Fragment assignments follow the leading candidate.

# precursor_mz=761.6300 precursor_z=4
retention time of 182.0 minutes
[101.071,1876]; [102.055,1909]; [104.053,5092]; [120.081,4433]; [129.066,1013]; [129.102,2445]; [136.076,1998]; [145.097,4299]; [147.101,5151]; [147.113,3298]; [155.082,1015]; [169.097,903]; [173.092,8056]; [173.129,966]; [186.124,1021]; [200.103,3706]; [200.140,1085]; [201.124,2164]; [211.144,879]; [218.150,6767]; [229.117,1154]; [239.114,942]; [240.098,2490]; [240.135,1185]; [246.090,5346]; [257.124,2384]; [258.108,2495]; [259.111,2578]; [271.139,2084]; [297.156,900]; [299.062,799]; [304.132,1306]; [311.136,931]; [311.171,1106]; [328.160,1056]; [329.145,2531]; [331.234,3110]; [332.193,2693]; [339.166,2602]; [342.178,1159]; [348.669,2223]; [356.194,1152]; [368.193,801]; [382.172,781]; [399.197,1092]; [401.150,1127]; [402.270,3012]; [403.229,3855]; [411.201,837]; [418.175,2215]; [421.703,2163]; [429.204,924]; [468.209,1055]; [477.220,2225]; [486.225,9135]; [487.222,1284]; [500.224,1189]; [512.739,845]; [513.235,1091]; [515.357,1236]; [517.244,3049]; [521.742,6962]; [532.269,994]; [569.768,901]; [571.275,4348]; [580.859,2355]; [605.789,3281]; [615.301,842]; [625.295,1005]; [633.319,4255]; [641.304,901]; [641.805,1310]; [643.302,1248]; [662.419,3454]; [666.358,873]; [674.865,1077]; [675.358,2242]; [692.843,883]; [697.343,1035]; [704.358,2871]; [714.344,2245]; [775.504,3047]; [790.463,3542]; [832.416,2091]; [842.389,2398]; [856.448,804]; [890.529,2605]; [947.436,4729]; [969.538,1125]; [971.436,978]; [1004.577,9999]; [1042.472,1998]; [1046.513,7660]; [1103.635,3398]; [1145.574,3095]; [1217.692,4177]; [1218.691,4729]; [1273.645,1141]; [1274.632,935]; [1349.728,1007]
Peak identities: 147.113 = y1 +K, 218.150 = y2 +A, 331.234 = y3 +I, 402.270 = y4 +A, 515.357 = y5 +L, 662.419 = y6 +F, 775.504 = y7 +L, 890.529 = y8 +D, 1004.577 = y9 +N, 1103.635 = y10 +V, 1217.692 = y11 +N, 674.865 = y12++ +M, 129.102 = y1-H2O, 200.140 = y2-H2O, 201.124 = y2-NH3, 666.358 = y12-NH3++, 304.132 = int(TAM), 328.160 = int(NVN), 329.145 = int(VND), 418.175 = int(TAMN), 102.055 = Imm-E, 104.053 = Imm-M, 120.081 = Imm-F, 1218.691 = y11 iso1
Rank 1: ADDNSLLFMETSAKTAMNVNDLFLAIAK (fairly high)
Modified residues: none
Formula: C133H215N33O44S2
Intensity explained: 31%
From protein: Ras-related protein Rab-5B (RAB5B, P61020)
Position in protein: 152-179
Organism: Homo sapiens
Precursor neutral mass: 3042.491 Da
Residues whose order the peaks leave open: A1-A16

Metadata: The biological material was derived from Homo sapiens. Sample conditions: material: prostate tissue, FFPE radical prostatectomy; method: Super-SILAC spike-in standard, Q Exactive; extract: whole cell protein extract, FASP digest, SAX fractionation. Frag. method: HCD.